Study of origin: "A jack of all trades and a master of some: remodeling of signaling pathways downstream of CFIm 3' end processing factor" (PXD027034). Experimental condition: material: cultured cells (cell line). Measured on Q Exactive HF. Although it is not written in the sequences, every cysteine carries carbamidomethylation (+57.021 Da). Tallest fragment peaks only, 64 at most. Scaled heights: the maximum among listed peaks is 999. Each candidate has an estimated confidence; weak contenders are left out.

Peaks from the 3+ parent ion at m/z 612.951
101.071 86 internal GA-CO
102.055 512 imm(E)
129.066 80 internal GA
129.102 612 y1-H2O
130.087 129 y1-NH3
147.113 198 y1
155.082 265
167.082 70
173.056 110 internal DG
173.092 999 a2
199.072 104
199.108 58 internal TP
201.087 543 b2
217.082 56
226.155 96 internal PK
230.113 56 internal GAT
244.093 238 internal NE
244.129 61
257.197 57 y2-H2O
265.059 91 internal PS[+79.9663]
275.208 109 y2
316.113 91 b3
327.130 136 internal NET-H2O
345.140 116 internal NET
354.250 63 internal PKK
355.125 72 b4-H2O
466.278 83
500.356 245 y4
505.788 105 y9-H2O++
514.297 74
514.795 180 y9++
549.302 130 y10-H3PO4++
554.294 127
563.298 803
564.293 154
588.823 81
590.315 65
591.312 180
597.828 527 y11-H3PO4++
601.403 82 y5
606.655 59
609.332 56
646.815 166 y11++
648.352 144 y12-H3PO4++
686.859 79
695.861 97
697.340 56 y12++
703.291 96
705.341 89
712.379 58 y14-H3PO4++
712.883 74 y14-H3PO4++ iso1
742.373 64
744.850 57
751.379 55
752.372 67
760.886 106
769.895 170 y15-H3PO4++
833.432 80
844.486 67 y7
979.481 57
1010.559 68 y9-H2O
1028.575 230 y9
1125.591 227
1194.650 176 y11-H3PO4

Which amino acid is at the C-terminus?
Lysine [K].

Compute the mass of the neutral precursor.
Subtract 1.00728 from the m/z and multiply the result by 3: 1835.831 Da.

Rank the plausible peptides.
  AEDGATPS[+79.9663]PSNETPKKK | 99%